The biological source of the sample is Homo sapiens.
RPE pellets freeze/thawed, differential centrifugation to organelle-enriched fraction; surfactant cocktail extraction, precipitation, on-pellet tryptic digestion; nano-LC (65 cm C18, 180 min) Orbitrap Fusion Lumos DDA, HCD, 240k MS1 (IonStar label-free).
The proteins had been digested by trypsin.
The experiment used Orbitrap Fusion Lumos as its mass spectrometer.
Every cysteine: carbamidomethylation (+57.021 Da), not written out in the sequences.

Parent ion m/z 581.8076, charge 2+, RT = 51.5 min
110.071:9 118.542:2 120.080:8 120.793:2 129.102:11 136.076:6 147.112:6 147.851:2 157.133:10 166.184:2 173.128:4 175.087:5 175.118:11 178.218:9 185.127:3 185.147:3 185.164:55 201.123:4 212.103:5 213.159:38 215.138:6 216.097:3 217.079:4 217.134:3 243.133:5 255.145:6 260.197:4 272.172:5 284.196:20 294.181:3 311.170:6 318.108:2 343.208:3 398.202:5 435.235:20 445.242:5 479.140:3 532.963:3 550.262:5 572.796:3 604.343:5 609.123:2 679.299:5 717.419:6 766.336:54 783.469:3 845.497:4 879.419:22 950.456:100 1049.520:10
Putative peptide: IVAISEDYPR
Posterior probability: 0.99
Modified residues: none
Formula: C52H83N13O17
Precursor error: -2.0 ppm
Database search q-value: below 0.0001
Precursor neutral mass: 1161.601 Da
Residues the ladder does not order: none
Peak labels:
136.076	Y immonium
157.133	internal AI-CO
173.128	internal IS-CO
175.118	y1
185.127	internal AI
185.164	a2
201.123	internal IS
213.159	b2
255.145	y2-NH3
272.172	y2
284.196	b3
435.235	y3
550.262	y4
679.299	y5
766.336	y6
879.419	y7
950.456	y8
1049.520	y9